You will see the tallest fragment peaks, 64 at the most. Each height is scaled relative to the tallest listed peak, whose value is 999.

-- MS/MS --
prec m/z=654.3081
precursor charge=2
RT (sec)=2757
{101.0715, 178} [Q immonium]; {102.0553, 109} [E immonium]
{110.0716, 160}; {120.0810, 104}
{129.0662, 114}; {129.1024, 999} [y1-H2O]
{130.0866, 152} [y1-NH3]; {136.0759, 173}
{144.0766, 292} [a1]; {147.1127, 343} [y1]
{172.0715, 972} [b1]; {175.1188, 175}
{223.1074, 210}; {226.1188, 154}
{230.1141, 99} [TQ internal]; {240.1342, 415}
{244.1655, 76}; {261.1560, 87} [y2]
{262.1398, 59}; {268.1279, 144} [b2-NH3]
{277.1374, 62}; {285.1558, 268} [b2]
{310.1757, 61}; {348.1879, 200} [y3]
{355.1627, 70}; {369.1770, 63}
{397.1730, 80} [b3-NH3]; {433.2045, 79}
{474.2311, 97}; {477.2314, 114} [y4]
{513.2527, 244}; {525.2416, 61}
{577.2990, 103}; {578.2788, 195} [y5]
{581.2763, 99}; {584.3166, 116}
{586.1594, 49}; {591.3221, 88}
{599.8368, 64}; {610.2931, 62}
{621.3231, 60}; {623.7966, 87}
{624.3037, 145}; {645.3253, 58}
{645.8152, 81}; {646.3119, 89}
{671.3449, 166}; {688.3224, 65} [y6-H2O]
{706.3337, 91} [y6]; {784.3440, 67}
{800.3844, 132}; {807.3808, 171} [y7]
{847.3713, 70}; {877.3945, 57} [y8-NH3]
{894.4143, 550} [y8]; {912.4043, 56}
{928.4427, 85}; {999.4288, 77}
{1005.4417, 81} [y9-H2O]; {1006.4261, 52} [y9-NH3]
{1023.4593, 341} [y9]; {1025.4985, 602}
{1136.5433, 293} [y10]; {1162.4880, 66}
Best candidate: [+43.0058]-QLESTQTESNK (0.99)
Mods: carbamylation on the N-terminus
Molecular formula: C51H86N16O24
Theoretical neutral mass: 1306.6001 Da
Mass error: +1.2 ppm
Precursor neutral mass: 1306.602 Da

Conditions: Species: Homo sapiens. Recorded for this sample: material: cell line; strain: KURAMOCHI. Protease: trypsin. Acquired with HCD fragmentation.